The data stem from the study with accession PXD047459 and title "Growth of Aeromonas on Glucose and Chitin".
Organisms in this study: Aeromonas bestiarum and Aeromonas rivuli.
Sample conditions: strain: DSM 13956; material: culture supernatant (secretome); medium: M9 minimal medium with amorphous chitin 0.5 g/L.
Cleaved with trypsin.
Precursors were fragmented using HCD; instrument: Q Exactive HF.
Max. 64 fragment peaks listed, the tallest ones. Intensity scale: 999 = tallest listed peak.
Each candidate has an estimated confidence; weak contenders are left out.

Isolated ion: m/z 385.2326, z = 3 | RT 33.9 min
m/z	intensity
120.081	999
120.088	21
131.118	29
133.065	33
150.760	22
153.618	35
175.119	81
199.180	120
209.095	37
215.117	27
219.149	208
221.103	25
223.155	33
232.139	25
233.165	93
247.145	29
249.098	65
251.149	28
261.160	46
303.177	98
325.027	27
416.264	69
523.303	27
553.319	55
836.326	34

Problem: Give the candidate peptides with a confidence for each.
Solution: VFLIQHIAGR (confidence 0.99)

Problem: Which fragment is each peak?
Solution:
mz,ion
120.081,immonium F
175.119,y1
215.117,y2-NH3
219.149,a2
223.155,internal HI-CO
232.139,y2
233.165,internal FL-CO
247.145,b2
251.149,internal HI
261.160,internal FL
303.177,y3
416.264,y4
553.319,y5

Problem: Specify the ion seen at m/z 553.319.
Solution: At m/z 553.319: y5, corresponding to the last 5 residues (HIAGR), charge 1+.

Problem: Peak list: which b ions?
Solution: b2.

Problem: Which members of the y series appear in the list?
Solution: y1, y2, y3, y4 and y5.